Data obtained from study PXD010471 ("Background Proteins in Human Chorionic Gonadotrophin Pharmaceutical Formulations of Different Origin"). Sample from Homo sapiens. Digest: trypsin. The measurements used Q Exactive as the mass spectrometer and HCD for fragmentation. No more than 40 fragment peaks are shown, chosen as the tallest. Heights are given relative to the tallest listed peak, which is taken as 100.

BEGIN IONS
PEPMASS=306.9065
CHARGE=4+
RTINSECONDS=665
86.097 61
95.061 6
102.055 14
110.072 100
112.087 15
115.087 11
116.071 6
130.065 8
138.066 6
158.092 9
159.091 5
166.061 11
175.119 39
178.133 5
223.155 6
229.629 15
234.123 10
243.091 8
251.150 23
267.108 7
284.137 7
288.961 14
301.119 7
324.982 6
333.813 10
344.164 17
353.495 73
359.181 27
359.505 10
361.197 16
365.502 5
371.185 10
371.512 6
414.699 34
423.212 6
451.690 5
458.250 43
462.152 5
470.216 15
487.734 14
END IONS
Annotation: {"y1 +R": 175.119, "y2 +W": 361.197, "y3 +P": 458.250, "y3^2+": 229.629, "y5^2+ +CR": 359.181, "y6^2+ +Q": 423.212, "y7^2+ +E": 487.734, "b2 +LH": 251.150, "y1-NH3": 158.092, "y6-NH3^2+": 414.699, "a2": 223.155, "int. HE": 267.108, "int. PW": 284.137, "imm(L/I)": 86.097, "imm(E)": 102.055, "imm(H)": 110.072, "imm(R-NH3)": 112.087, "imm(W)": 159.091}
Plausible peptides: {"LHEQCRPWR": "very strong"}
Modified residues: none | Calculated monoisotopic mass: 1223.5982 Da | Bonds covered: 6 of 8 | Source protein: Folate receptor alpha (FOLR1, P15328) | Position in protein: 53-61 | Neutral mass: 1223.597 Da | Residues whose order the peaks leave open: L1-H2, C5-R6